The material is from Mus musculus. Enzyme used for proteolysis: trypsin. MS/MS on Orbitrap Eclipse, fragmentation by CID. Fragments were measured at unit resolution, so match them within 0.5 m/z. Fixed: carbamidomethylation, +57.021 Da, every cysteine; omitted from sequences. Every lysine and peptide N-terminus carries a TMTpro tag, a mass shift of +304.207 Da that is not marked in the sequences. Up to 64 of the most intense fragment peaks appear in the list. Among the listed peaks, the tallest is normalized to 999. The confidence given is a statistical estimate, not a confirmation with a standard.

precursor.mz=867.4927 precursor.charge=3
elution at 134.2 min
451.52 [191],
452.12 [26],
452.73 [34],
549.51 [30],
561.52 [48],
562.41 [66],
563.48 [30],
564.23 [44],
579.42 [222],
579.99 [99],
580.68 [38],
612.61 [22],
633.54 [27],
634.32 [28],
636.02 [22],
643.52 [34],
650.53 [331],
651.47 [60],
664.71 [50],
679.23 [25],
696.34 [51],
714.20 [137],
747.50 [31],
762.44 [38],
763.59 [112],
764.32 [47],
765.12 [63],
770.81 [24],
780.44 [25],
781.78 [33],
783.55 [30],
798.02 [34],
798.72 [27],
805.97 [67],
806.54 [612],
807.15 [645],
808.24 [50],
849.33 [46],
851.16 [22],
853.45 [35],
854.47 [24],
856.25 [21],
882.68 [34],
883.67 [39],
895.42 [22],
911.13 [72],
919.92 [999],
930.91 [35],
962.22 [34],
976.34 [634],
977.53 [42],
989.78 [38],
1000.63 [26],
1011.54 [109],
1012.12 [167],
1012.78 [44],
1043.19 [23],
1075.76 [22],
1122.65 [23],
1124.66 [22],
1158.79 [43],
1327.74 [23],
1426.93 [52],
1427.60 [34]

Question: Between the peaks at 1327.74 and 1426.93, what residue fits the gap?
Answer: They sit 99.19 apart, and that matches valine (V) (residue mass 99.07).

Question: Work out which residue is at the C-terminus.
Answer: Lysine, written K.

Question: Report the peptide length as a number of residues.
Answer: It contains 18 residues.

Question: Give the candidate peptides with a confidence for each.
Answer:
- FLSMVNTDDVNAIILAQK 99%

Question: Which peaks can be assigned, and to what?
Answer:
| m/z | ion |
|---|---|
| 451.52 | y_1 |
| 579.42 | y_2 |
| 650.53 | y_3 |
| 763.59 | y_4 |
| 989.78 | y_6 |
| 783.55 | b_4 |
| 882.68 | b_5 |
| 1327.74 | b_9 |
| 1426.93 | b_10 |
| 714.20 | b_10²⁺ |
| 806.54 | b_12²⁺ |
| 919.92 | b_14²⁺ |
| 976.34 | b_15²⁺ |
| 1011.54 | b_16²⁺ |
| 562.41 | y_2-NH3 |
| 563.48 | y_2-NH3 M+1 |
| 651.47 | y_3 M+1 |

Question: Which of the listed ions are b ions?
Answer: b4, b5, b9, b10, b12, b14, b15 and b16.